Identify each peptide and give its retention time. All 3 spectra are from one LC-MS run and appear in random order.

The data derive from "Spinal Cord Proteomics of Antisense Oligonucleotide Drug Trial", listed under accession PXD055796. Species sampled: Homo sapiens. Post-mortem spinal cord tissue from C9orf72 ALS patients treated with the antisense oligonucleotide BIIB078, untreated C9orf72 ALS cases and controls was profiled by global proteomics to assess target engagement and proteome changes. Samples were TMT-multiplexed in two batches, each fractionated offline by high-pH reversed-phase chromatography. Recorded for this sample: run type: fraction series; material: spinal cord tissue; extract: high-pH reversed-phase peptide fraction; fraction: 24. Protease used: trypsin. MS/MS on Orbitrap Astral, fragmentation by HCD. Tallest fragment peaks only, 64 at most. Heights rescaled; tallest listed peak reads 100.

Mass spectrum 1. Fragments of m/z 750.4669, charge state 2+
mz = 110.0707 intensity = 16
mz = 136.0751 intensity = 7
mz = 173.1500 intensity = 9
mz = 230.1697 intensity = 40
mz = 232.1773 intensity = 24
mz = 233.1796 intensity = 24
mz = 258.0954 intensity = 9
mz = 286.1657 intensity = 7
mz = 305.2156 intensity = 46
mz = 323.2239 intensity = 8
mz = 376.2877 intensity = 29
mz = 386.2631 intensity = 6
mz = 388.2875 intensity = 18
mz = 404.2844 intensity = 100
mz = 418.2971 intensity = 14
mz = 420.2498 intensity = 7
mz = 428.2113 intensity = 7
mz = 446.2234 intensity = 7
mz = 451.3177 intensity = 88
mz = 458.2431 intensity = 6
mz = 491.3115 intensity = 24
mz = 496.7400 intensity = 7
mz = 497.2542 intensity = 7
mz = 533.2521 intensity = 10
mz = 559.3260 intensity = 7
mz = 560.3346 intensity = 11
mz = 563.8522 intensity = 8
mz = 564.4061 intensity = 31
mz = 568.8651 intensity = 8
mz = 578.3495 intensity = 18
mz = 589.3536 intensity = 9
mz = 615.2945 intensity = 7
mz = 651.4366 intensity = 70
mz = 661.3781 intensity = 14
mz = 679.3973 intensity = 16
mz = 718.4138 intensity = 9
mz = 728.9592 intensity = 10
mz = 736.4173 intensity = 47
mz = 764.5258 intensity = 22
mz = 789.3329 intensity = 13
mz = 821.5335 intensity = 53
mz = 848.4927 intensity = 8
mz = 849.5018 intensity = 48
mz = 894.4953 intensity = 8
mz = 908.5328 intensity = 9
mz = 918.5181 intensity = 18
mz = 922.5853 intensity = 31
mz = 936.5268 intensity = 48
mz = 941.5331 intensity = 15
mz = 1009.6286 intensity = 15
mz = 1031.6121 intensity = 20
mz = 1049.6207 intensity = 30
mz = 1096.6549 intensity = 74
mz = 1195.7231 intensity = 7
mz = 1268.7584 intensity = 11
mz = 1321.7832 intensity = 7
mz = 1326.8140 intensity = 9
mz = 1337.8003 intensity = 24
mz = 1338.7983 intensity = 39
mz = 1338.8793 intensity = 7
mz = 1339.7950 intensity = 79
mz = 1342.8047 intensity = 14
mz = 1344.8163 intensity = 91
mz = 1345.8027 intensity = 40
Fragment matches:
451.32: y1+ +K[TMTpro]
564.41: y2+ +L
651.44: y3+ +S
764.53: y4+ +L
821.53: y5+ +G
922.59: y6+ +T
1009.63: y7+ +S
1096.65: y8+ +S
404.28: b1+ +[TMTpro]-V
491.31: b2+ +S
578.35: b3+ +S
679.40: b4+ +T
736.42: b5+ +G
849.50: b6+ +L
936.53: b7+ +S
1049.62: b8+ +L
560.33: b3-H2O+
661.38: b4-H2O+
718.41: b5-H2O+
918.52: b7-H2O+
1031.61: b8-H2O+
376.29: a1+
908.53: a7+
305.22: cleaved tag
Match: [TMTpro]-VSSTGLSLK[TMTpro]
Match confidence: confident
Other possibilities: n/a
tR = 6.4 min

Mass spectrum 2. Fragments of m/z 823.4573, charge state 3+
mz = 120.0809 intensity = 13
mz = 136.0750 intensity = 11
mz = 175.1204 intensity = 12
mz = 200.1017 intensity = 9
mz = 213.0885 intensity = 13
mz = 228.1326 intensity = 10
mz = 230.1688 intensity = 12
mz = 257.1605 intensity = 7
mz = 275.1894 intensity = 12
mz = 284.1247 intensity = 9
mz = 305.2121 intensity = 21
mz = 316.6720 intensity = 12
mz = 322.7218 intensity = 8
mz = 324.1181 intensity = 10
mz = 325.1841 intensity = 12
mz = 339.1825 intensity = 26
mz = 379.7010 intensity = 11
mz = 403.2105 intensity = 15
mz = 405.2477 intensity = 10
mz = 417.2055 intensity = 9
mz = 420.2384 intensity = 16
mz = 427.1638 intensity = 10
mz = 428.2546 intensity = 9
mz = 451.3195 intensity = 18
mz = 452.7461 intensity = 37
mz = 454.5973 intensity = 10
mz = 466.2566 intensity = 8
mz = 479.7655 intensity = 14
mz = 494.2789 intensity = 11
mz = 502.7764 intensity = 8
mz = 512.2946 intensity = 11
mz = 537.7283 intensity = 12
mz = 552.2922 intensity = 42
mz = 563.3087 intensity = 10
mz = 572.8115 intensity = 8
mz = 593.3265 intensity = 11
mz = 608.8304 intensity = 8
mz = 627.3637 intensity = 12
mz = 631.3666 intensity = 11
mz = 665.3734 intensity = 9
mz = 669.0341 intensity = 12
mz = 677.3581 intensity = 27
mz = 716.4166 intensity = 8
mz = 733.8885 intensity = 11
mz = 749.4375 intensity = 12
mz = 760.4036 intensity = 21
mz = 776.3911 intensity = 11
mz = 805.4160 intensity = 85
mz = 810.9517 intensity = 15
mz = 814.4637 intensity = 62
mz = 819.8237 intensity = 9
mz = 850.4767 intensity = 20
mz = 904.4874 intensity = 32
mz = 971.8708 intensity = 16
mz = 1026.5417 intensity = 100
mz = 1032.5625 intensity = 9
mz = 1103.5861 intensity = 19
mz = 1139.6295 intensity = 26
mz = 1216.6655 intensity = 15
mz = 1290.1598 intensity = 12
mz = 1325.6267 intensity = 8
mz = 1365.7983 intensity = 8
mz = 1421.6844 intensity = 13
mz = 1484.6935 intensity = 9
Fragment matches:
175.12: y1+ +R
814.46: y7+
1026.54: y9+ +PD
1139.63: y10+ +L
1365.80: y12+ +LL
420.24: b1+ +[TMTpro]-D
677.36: b3+ +WA
805.42: b4+ +Q
904.49: b5+ +V
1103.59: b7+ +QA
1216.67: b8+ +L
257.16: y2-NH3+
284.12: int(PDA)
Match: [TMTpro]-DWAQVQALLLPDAPLVC[Carbamidomethyl]VR
Match confidence: confident
Other possibilities: n/a
tR = 15.8 min

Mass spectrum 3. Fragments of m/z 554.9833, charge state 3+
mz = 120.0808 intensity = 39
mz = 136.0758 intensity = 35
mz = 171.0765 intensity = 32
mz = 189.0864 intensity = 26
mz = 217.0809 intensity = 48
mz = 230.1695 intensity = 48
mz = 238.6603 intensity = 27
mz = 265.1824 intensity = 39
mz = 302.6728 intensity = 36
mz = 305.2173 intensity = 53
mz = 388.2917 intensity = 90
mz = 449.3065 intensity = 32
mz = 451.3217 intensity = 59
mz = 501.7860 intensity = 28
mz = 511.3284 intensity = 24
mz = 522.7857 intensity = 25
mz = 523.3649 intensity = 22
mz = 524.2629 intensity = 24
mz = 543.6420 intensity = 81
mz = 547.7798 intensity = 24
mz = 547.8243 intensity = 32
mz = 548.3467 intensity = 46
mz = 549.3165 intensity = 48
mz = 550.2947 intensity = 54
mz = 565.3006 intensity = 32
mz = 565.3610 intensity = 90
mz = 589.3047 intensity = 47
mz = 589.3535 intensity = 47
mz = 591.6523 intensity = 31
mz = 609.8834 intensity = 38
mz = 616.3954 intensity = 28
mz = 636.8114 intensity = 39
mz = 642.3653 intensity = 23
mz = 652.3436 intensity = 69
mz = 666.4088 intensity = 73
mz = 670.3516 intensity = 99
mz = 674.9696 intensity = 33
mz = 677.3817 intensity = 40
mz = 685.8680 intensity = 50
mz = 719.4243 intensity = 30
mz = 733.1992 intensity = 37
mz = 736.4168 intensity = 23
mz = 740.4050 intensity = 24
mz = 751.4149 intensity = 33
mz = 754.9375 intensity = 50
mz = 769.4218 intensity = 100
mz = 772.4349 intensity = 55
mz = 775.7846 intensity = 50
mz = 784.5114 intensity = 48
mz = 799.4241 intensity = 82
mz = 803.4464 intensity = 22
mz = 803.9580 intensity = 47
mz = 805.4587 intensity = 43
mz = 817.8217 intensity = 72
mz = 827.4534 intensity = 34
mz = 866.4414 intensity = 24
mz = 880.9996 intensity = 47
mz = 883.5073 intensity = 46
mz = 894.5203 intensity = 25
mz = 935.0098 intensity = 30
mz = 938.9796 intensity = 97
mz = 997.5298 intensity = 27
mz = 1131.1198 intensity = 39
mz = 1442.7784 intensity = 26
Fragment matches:
451.32: y1+ +K[TMTpro]
565.36: y2+ +N
666.41: y3+ +T
894.52: y5+ +LD
670.35: b3+ +[TMTpro]-FMS
769.42: b4+ +V
997.53: b6+ +LD
652.34: b3-H2O+
751.41: b4-H2O+
642.37: a3+
120.08: imm(F)
Match: [TMTpro]-FMSVLDTNK[TMTpro]
Match confidence: confident
Other possibilities: n/a
tR = 10.1 min